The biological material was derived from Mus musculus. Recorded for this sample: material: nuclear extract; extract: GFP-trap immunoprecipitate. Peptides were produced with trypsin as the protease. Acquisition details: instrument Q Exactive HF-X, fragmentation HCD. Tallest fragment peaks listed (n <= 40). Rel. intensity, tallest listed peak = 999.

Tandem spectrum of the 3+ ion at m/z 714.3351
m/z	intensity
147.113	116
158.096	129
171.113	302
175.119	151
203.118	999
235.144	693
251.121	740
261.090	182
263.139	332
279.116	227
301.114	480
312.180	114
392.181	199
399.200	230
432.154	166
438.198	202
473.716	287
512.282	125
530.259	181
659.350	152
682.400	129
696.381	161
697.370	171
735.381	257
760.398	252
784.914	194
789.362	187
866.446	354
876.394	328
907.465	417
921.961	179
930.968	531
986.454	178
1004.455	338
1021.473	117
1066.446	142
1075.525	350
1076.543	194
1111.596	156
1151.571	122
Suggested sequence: VAMEDYKDNPAFTFLHDK (confidence 99%)
Monoisotopic mass: 2139.9935 Da | Cleavages seen: 9 of 17 | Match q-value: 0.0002 | Protein match: SURP and G-patch domain-containing protein 1 (Sugp1, Q8CH02) | Species: Mus musculus | Precursor neutral mass: 2139.983 Da | Stretches of unproven order: M3-N9, P10-A11, H16-D17
Ion assignments: y7 907.465 | b2 171.113 | y6 760.398 | y3 399.200 | y5 659.350 | b9 1066.446 | y4 512.282 | y17++ 1021.473 | y1 147.113